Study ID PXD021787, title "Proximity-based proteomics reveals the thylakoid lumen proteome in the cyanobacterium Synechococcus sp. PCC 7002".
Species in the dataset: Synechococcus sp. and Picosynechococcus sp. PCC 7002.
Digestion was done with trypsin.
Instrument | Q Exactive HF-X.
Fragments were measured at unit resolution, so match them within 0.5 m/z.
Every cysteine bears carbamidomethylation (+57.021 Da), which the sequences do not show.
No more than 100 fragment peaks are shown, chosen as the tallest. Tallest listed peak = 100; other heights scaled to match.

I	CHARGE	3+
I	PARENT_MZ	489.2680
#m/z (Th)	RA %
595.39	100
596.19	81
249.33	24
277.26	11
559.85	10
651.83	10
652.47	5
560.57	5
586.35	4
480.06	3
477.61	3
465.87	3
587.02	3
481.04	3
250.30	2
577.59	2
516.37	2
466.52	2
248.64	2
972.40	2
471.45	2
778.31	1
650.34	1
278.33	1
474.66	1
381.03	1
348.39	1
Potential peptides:
  YLASTAAKEELAKA - 90%
Mods: none | Chemical formula: C65H108N16O22 | Calculated monoisotopic mass: 1464.7824 Da | Mass error: -0.2 ppm | Matched intensity: 57% | Bond coverage: 5 of 13 | Source protein: Phosphomethylpyrimidine synthase (thiC, B1XIG4) | Location: 448-461 | Neutral mass: 1464.782 Da
Annotated peaks:
ion	m/z
a2	249.33
b2	277.26
y9^2+	465.87
y10^2+	516.37
y11^2+	559.85
y12-18^2+	586.35
y12^2+	595.39
y13^2+	651.83